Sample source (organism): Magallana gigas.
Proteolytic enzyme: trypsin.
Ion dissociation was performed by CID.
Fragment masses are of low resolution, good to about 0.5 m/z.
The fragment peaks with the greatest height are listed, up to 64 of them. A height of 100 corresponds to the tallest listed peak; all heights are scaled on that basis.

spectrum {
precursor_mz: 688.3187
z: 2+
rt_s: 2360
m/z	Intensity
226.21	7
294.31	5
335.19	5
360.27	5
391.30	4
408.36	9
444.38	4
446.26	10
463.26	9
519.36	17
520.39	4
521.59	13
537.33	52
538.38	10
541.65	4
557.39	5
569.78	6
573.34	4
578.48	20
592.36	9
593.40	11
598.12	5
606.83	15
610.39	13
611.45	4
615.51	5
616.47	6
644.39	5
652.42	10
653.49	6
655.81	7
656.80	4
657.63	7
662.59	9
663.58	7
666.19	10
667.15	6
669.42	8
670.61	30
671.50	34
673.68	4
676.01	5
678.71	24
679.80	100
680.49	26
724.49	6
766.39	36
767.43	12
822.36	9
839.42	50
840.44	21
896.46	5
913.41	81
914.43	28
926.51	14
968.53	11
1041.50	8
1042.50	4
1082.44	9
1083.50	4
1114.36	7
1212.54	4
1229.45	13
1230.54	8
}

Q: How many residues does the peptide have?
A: The peptide is 11 residues long.

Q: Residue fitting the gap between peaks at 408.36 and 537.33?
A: The residue mass of glutamate (E) is 129.04, which matches the gap of 128.97.

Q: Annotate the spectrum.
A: 294.31 = y2+, 335.19 = b3+, 391.30 = y3-NH3+, 408.36 = y3+, 446.26 = b4-NH3+, 463.26 = b4+, 519.36 = y4-H2O+, 521.59 = y8++, 537.33 = y4+, 538.38 = y4+ isotope, 578.48 = y9++, 592.36 = b5-H2O+, 593.40 = b5-NH3+, 610.39 = b5+, 611.45 = b5+ isotope, 652.42 = y5+, 679.80 = parent-H2O++, 724.49 = b6+, 766.39 = y6+, 767.43 = y6+ isotope, 822.36 = b7-NH3+, 839.42 = b7+, 840.44 = b7+ isotope, 896.46 = y7-NH3+, 913.41 = y7+, 914.43 = y7+ isotope, 968.53 = b8+, 1041.50 = y8+, 1042.50 = y8+ isotope, 1082.44 = b9+, 1083.50 = b9+ isotope, 1229.45 = b10+, 1230.54 = b10+ isotope

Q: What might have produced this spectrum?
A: YGNKFNDENFK
Probability: 99%

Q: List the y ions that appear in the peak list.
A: y2, y3, y4, y5, y6, y7, y8 and y9.

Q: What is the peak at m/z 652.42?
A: m/z 652.42 is due to y5+, that is, the last 5 residues (DENFK), charge 1+.

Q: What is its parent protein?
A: Peptidyl-prolyl cis-trans isomerase (A0A8W8MNT9), residues 79 to 89; it is shared, with other genes numbering 1.